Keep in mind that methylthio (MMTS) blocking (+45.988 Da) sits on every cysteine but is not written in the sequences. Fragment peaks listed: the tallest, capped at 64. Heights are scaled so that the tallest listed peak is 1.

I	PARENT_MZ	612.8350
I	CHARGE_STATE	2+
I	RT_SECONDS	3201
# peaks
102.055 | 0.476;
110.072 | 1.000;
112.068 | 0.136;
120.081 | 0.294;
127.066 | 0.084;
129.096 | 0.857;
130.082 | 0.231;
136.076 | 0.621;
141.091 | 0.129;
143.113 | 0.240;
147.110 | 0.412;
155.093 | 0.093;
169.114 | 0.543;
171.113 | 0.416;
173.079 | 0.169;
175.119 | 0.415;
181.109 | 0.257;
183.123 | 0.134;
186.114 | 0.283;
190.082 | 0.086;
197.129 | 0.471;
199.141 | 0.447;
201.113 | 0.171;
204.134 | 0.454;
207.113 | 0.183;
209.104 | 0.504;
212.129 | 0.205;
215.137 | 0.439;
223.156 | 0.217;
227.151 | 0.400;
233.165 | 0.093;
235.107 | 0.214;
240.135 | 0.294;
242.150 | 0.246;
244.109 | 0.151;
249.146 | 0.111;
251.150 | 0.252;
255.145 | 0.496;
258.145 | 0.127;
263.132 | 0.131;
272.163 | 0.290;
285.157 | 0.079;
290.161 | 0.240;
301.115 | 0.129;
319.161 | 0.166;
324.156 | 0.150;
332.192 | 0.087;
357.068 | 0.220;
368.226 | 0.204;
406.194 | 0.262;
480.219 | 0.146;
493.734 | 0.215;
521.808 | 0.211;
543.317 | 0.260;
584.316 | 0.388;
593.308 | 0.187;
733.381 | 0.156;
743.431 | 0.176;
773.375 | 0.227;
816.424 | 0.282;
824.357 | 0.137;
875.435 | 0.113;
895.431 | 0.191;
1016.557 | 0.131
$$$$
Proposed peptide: HAAEALLLSN(deam)GK (prob. 98%)
Modifications: deamidation on N10
Formula: C53H89N15O18
Theoretical neutral mass: 1223.6510 Da
Matched intensity: 23%
Backbone bonds with an ion: 7 of 11
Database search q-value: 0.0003
From protein: Dual adaptor of phosphotyrosine and 3-phosphoinositides (DAPP1, A0A8V0XQC7)
Species: Gallus gallus
Observed mass: 1223.655 Da
Annotated peaks:
  102.06 imm. E
  110.07 imm. H
  147.11 y_1
  181.11 a_2
  204.13 y_2
  209.10 b_2
  319.16 y_3
  406.19 y_4
  480.22 b_5
  593.31 b_6
  1016.56 y_10

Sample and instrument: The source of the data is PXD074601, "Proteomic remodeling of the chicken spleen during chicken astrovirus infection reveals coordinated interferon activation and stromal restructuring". Sample from Gallus gallus. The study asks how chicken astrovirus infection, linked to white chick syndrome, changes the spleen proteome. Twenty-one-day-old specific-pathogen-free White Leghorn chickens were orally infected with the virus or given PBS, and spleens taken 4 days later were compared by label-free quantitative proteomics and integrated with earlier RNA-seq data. Recorded for this sample: strain: specific-pathogen-free White Leghorn; material: spleen; time: 4 days post-infection. The proteins had been digested by trypsin. Instrument | Q Exactive.